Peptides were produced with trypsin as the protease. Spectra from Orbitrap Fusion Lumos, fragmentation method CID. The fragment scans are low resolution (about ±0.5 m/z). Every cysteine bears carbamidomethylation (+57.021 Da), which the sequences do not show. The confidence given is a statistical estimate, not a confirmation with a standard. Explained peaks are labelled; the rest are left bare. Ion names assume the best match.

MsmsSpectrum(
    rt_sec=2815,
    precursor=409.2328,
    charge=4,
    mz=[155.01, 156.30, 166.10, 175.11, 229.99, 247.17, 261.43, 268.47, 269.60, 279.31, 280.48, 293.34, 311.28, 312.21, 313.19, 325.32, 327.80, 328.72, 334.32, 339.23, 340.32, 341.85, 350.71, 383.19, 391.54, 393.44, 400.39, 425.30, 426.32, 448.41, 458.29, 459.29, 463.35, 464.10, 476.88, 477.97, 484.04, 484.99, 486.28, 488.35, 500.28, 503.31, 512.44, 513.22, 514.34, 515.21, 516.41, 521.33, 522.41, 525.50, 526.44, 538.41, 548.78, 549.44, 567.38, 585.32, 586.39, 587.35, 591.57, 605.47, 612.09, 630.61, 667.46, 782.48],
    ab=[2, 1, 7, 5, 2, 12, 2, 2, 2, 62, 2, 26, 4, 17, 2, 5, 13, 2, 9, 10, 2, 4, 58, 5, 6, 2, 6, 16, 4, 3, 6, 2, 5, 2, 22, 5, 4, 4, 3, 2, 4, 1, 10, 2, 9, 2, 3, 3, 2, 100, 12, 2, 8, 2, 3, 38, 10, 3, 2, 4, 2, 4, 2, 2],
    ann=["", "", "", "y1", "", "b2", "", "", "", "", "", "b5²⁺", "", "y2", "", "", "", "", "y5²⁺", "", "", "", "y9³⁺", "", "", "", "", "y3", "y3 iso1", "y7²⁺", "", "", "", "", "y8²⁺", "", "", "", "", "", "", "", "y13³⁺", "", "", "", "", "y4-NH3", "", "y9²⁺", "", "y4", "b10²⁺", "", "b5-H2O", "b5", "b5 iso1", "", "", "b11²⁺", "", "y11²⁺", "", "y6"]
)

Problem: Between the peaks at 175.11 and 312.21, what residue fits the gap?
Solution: Gap of 137.10 observed, consistent with residue mass 137.06 for histidine (H).

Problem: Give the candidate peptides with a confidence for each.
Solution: VM(ox)KPIPGLDELLHR (very high)

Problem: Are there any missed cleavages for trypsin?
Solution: Zero.

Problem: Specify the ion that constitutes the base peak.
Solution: The peak at m/z 525.50 is assigned to y9²⁺, which represents the last 9 residues (PGLDELLHR), charge 2+.

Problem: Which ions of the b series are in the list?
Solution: b2, b5, b10 and b11.